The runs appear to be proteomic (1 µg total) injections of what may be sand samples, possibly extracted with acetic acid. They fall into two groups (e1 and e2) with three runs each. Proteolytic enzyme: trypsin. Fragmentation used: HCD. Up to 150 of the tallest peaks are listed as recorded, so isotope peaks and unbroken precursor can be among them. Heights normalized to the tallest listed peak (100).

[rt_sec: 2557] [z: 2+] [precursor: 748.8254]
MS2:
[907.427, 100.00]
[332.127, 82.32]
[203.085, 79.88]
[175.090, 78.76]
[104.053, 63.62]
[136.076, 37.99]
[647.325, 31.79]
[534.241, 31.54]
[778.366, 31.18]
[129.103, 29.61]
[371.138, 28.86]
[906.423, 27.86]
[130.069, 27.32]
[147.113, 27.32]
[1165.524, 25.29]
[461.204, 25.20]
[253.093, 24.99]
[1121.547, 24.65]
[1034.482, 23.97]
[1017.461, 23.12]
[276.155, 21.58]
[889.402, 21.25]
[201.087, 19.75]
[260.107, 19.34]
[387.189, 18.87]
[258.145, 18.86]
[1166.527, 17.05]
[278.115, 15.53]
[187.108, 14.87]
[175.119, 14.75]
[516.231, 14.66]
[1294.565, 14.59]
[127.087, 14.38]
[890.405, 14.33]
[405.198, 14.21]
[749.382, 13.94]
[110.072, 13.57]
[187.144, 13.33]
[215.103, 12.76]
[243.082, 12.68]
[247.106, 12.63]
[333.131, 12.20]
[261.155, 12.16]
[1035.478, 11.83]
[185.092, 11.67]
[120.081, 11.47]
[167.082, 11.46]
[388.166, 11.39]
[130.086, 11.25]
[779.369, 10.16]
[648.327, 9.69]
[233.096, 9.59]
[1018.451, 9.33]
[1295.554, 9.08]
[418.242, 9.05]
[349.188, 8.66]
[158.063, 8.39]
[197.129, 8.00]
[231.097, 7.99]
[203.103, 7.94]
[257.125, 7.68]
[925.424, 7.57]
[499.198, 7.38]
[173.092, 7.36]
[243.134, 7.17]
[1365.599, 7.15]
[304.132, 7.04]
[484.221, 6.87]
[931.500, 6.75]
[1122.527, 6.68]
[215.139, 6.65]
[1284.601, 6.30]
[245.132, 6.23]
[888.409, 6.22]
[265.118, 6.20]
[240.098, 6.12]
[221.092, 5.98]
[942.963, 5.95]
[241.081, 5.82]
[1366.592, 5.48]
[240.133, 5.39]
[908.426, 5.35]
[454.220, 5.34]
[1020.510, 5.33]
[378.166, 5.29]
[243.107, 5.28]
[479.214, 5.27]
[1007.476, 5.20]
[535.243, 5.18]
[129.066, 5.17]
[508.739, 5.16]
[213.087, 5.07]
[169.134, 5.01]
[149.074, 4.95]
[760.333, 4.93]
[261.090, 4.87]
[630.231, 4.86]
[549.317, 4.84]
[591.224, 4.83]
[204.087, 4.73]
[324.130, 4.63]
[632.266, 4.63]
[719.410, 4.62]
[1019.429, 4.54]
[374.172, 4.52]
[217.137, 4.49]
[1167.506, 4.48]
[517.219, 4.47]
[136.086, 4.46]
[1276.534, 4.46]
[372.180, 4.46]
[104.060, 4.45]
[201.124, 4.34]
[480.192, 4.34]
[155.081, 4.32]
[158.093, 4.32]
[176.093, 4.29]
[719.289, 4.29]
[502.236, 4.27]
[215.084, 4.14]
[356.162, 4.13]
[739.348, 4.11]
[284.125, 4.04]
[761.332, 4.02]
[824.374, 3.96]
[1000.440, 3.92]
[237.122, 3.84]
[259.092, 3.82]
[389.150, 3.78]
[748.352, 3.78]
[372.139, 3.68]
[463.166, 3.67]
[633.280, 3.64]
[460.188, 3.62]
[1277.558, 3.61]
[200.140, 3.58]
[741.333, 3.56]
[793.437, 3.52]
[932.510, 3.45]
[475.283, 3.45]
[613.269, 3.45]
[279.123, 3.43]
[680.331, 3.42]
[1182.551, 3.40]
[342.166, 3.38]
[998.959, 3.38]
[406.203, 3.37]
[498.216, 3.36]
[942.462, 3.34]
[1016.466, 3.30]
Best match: MAEMQQMLEEEK 99%
Mods: none | Formula: C60H101N15O23S3 | Precursor mass error: +0.4 ppm | Bond coverage: 11 of 11 | Neutral mass: 1495.636 Da | Residues the ladder does not order: none
Peak annotations: y1 147.11, y2 276.16, y3 405.20, y4 534.24, y5 647.33, y6 778.37, y7 906.42, y8 1034.48, y9 1165.52, y10 1294.57, y11 1365.60, b2 203.09, b3 332.13, b4 463.17, b5 591.22, b6 719.29, y1-H2O 129.10, y1-NH3 130.09, y2-H2O 258.15, y3-H2O 387.19, y4-H2O 516.23, y4-NH3 517.22, y7-H2O 888.41, y7-NH3 889.40, y8-H2O 1016.47, y8-NH3 1017.46, y8-H2O^2 508.74, a2 175.09, a3 304.13, internal AE-CO 173.09, internal AE 201.09, internal LE-CO 215.14, internal ML-CO 217.14, internal EE-CO 231.10, internal EM-CO 233.10, internal EE-H2O 241.08, internal EM-H2O 243.08, internal LE 243.13, internal ML 245.13, internal QQ 257.13, internal EE 259.09, internal MQ 260.11, internal EM 261.09, internal MLE-H2O 356.16, internal EMQ-H2O 371.14, internal MLE 374.17, internal MQQ 388.17, internal EMQ 389.15, internal AEMQ 460.19, internal QMLE 502.24, immonium M 104.05, a2 13C 176.09, b2 13C 204.09, b3 13C 333.13, internal EMQ-H2O 13C 372.14, y3 13C 406.20, y4 13C 535.24, y5 13C 648.33, y6 13C 779.37, y7-NH3 13C 890.41, y8 13C 1035.48, y9 13C 1166.53, y11 13C 1366.59